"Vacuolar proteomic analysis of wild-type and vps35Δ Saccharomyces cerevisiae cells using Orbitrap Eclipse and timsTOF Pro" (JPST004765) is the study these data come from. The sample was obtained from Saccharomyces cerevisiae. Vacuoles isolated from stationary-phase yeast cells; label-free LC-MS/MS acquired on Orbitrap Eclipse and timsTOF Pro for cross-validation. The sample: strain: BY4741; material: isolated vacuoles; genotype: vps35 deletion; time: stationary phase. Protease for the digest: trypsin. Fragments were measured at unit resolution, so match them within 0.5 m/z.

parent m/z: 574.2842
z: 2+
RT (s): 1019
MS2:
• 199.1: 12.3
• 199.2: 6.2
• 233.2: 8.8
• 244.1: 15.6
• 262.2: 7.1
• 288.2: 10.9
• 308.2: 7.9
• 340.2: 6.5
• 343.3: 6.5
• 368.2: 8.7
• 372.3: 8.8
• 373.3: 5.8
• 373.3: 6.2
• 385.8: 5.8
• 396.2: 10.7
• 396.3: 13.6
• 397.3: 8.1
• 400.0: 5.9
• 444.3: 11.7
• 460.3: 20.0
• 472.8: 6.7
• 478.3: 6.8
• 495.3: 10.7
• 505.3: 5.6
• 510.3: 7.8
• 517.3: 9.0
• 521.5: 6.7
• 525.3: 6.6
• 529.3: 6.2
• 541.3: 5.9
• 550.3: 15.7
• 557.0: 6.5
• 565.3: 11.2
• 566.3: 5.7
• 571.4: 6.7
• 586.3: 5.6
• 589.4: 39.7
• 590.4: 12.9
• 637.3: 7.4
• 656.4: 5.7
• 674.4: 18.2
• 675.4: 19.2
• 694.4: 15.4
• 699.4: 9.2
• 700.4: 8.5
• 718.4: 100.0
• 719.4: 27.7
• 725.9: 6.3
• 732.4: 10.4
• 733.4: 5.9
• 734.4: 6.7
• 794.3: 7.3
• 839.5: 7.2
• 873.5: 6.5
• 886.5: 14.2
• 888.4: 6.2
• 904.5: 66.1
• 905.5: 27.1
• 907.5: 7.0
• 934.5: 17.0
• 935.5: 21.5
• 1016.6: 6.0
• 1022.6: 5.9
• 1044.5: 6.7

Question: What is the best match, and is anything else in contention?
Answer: NEWEESLLK (99%)

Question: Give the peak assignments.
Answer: 244.1 b2, 373.3 y3, 460.3 y4, 517.3 y8 2+, 541.3 b4-H2O, 565.3 precursor-H2O 2+, 571.4 y5-H2O, 589.4 y5, 590.4 y5 isotope, 718.4 y6, 719.4 y6 isotope, 886.5 y7-H2O, 888.4 b7, 904.5 y7, 905.5 y7 isotope, 1016.6 y8-NH3

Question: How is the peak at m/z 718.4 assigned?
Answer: m/z 718.4 is identified as y6, representing the last 6 residues (EESLLK), charge 1+.

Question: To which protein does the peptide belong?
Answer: Nuclear protein localization protein 4 (NPL4, P33755), residues 554 to 562.

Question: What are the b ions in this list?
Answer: b2 and b7.